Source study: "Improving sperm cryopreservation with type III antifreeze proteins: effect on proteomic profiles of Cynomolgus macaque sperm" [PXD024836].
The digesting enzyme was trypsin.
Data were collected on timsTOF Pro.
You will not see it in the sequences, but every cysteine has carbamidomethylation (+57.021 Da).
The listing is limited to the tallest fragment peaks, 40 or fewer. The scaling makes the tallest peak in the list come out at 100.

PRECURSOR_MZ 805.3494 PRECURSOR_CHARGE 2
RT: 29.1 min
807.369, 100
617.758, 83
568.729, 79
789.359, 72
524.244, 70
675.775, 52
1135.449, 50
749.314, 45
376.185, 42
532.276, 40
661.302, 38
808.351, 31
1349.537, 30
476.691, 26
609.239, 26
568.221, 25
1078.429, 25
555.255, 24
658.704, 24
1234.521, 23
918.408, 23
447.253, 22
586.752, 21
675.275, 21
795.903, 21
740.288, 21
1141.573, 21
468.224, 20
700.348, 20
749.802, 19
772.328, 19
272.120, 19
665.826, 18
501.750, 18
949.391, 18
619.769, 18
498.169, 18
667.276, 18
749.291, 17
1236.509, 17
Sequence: IFDVGCEQHGEYR
Match confidence: 0.99
Mods: only the fixed ones
Share of listed intensity explained: 43%
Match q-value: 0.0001
Precursor neutral mass: 1608.684 Da
Cleavage: one end was not made by the enzyme
Marked peaks: 272.12 int. DVG; 376.19 b3; 524.24 y4; 532.28 b5; 617.76 y10++; 661.30 y5; 675.28 y11++; 772.33 y6-NH3; 789.36 y6; 918.41 y7; 1078.43 y8; 1135.45 y9; 1234.52 y10; 1349.54 y11